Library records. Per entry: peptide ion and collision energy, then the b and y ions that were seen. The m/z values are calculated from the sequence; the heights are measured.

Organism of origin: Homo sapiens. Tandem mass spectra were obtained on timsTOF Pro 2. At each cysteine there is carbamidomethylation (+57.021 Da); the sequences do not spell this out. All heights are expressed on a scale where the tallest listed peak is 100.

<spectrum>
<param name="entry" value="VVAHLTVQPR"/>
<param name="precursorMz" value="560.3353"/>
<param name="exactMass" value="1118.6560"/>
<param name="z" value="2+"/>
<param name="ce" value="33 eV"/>
<peak_mz>400.230 407.240 499.299 520.324 600.346 713.430 720.440 850.489 921.526</peak_mz>
<RelativeIntensity>44.78 8.72 23.84 25.59 100.00 74.41 23.25 29.66 33.72</RelativeIntensity>
<assignment>"y3+" "b4+" "y4+" "b5+" "y5+" "y6+" "b7+" "y7+" "y8+"</assignment>
</spectrum>

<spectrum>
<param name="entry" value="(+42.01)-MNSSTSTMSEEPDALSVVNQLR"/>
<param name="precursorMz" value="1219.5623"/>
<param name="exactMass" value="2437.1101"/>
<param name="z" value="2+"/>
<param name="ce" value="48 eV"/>
<peak_mz>288.101 288.203 375.133 416.262 462.165 530.305 563.213 629.373 650.245 728.441 751.293 815.473 882.333 928.557 999.595 1211.674 1227.450 1340.717 1469.759 1556.792 1623.651</peak_mz>
<RelativeIntensity>48.54 55.86 44.12 95.61 79.39 92.63 83.84 54.39 52.93 16.17 80.86 100.00 14.71 88.23 14.71 16.17 35.30 44.12 16.17 16.17 32.35</RelativeIntensity>
<assignment>"b2+" "y2+" "b3+" "y3+" "b4+" "y4+" "b5+" "y5+" "b6+" "y6+" "b7+" "y7+" "b8+" "y8+" "y9+" "y11+" "b11+" "y12+" "y13+" "y14+" "b15+"</assignment>
</spectrum>

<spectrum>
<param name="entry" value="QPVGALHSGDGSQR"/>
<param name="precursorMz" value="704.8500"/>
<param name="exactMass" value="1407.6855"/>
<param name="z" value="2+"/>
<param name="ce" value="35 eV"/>
<peak_mz>303.178 325.187 447.231 453.246 562.258 566.330 619.279 703.389 706.311 843.370 956.454 1027.492 1084.513 1183.581 1280.634</peak_mz>
<RelativeIntensity>24.44 39.26 100.00 27.42 48.88 34.08 35.55 10.37 94.82 53.32 60.01 9.63 29.64 7.41 13.33</RelativeIntensity>
<assignment>"y2+" "b3+" "y4+" "b5+" "y5+" "b6+" "y6+" "b7+" "y7+" "y8+" "y9+" "y10+" "y11+" "y12+" "y13+"</assignment>
</spectrum>

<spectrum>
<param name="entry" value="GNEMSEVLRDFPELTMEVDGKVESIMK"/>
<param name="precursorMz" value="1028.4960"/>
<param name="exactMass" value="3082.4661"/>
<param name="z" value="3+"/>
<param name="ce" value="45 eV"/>
<peak_mz>278.153 301.114 391.237 432.155 478.269 503.766 519.187 553.300 617.821 683.341 706.380 790.407 859.906 891.497 976.989 989.948 1006.524 1016.483 1039.482 1096.996 1105.592 1112.553 1131.510 1169.095 1218.629 1234.635 1278.578 1303.609 1326.667 1347.125 1403.667 1466.723 1469.188 1617.758</peak_mz>
<RelativeIntensity>50.98 25.00 35.57 20.19 46.14 33.64 44.24 100.00 16.35 29.81 11.54 44.24 55.76 73.10 65.38 28.86 23.07 10.58 42.31 66.36 46.14 48.07 20.19 40.38 41.36 9.61 21.15 28.86 49.05 12.50 44.24 21.15 29.81 17.31</RelativeIntensity>
<assignment>"y2+" "b3+" "y3+" "b4+" "y4+" "y9++" "b5+" "y10++" "y11++" "y12++" "y6+" "y14++" "b15++" "y8+" "y17++" "b17++" "y9+" "b9+" "b18++" "b19++" "y10+" "y19++" "b10+" "y20++" "y21++" "y11+" "b11+" "b23++" "y23++" "b24++" "b25++" "y13+" "b26++" "b14+"</assignment>
</spectrum>

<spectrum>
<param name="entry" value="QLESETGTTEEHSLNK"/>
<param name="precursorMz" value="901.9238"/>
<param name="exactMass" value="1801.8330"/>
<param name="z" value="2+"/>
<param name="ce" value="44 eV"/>
<peak_mz>374.240 461.272 598.331 957.464 1115.533 1216.580 1345.623 1432.655</peak_mz>
<RelativeIntensity>100.00 84.62 42.31 96.14 46.14 92.29 38.45 88.48</RelativeIntensity>
<assignment>"y3+" "y4+" "y5+" "y8+" "y10+" "y11+" "y12+" "y13+"</assignment>
</spectrum>

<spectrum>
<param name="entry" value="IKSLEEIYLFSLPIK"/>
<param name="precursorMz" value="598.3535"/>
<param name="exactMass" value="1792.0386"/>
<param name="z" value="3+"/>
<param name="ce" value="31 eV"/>
<peak_mz>357.250 470.334 557.366 571.345 700.388 704.434 813.472 817.518 976.535 980.582 1089.619</peak_mz>
<RelativeIntensity>21.30 21.30 45.36 44.43 51.86 100.00 48.14 19.45 10.19 27.78 71.29</RelativeIntensity>
<assignment>"y3+" "y4+" "y5+" "b5+" "b6+" "y6+" "b7+" "y7+" "b8+" "y8+" "b9+"</assignment>
</spectrum>

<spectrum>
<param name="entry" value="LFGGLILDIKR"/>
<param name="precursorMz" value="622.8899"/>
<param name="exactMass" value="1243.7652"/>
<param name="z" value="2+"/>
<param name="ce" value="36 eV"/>
<peak_mz>261.160 303.214 318.181 375.203 416.298 488.287 531.325 644.409 757.493 870.577 927.599 984.620 1131.688</peak_mz>
<RelativeIntensity>42.85 35.23 9.52 39.99 28.56 71.44 66.65 77.15 100.00 27.61 23.80 82.86 28.56</RelativeIntensity>
<assignment>"b2+" "y2+" "b3+" "b4+" "y3+" "b5+" "y4+" "y5+" "y6+" "y7+" "y8+" "y9+" "y10+"</assignment>
</spectrum>

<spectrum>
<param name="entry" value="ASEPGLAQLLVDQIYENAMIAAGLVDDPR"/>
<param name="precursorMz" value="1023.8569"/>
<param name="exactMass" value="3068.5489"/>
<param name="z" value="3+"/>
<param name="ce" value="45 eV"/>
<peak_mz>502.226 555.277 601.294 626.314 736.364 754.373 771.400 867.457 874.438 913.474 1026.558</peak_mz>
<RelativeIntensity>13.51 52.69 32.42 100.00 40.55 14.87 67.58 95.95 35.13 47.29 13.51</RelativeIntensity>
<assignment>"y4+" "b6+" "y5+" "b7+" "y14++" "b8+" "y7+" "b9+" "y16++" "y9+" "y10+"</assignment>
</spectrum>

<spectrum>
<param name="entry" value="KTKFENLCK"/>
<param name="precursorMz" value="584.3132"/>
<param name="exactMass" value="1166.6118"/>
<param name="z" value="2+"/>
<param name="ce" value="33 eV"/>
<peak_mz>230.150 307.143 358.245 420.228 505.313 534.270 634.356 663.313 748.399 810.381 861.483 938.476 1021.514 1039.524</peak_mz>
<RelativeIntensity>21.68 97.56 24.13 43.85 45.80 100.00 27.10 83.25 26.10 99.51 48.78 78.81 37.43 60.11</RelativeIntensity>
<assignment>"b2+" "y2+" "b3+" "y3+" "b4+" "y4+" "b5+" "y5+" "b6+" "y6+" "b7+" "y7+" "b8+" "y8+"</assignment>
</spectrum>

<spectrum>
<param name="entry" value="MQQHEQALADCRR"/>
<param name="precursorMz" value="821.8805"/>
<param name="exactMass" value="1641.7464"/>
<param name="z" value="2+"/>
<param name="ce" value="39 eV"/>
<peak_mz>491.251 654.266 853.362 989.495 1037.483 1118.537 1152.510 1312.541</peak_mz>
<RelativeIntensity>100.00 29.79 50.00 62.74 27.66 10.64 52.15 67.04</RelativeIntensity>
<assignment>"y3+" "b5+" "b7+" "y8+" "b9+" "y9+" "b10+" "b11+"</assignment>
</spectrum>

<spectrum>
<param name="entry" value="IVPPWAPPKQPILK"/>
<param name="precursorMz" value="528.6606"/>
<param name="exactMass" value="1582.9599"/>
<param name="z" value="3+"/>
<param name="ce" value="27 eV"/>
<peak_mz>260.197 460.800 470.334 496.319 598.392 637.885 686.411 726.487 823.540 920.593 991.630 1177.709</peak_mz>
<RelativeIntensity>96.19 93.65 49.37 35.45 82.28 31.64 100.00 63.28 13.93 12.66 34.18 30.37</RelativeIntensity>
<assignment>"y2+" "y8++" "y4+" "y9++" "y5+" "y11++" "y12++" "y6+" "y7+" "y8+" "y9+" "y10+"</assignment>
</spectrum>

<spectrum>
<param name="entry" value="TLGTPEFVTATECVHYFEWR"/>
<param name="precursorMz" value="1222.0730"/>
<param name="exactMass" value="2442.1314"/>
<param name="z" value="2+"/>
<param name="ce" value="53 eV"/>
<peak_mz>361.198 490.241 637.309 746.372 800.373 937.432 946.488 1118.573 1196.531 1325.573 1426.621 1697.774</peak_mz>
<RelativeIntensity>33.84 33.84 60.01 78.47 61.52 56.93 33.84 15.38 100.00 16.92 38.45 69.24</RelativeIntensity>
<assignment>"y2+" "y3+" "y4+" "b7+" "y5+" "y6+" "b9+" "b11+" "y8+" "y9+" "y10+" "y13+"</assignment>
</spectrum>

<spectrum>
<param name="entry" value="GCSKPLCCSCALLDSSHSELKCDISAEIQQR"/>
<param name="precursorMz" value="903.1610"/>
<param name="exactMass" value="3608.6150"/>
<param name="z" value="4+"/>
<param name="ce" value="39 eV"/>
<peak_mz>218.059 305.091 431.236 482.196 525.712 530.239 544.320 605.727 641.246 643.323 673.363 674.338 697.788 730.880 744.400 795.401 803.354 811.843 831.432 898.875 907.447 944.516 950.963 963.385 994.479 1010.921 1050.417 1051.992 1059.543 1075.442 1108.534 1131.984 1165.076 1200.595 1324.126 1333.560 1347.669 1394.568 1404.141</peak_mz>
<RelativeIntensity>20.63 23.80 35.99 21.17 26.46 21.17 32.81 5.82 18.52 38.09 17.99 28.05 5.82 12.17 32.81 35.45 11.64 15.34 30.15 100.00 30.69 31.23 28.05 5.82 6.88 6.88 13.23 21.69 12.17 44.43 5.29 47.61 14.82 6.88 5.82 5.29 5.29 5.29 28.05</RelativeIntensity>
<assignment>"b2+" "b3+" "y3+" "b8++" "b9++" "b5+" "y4+" "b10++" "b11++" "b6+" "y5+" "y11++" "b12++" "y12++" "y6+" "y13++" "b7+" "b14++" "y7+" "b16++" "y15++" "y8+" "y16++" "b8+" "y17++" "b18++" "b9+" "y18++" "y9+" "b19++" "y19++" "b20++" "y20++" "y21++" "y23++" "b23++" "y11+" "b12+" "y24++"</assignment>
</spectrum>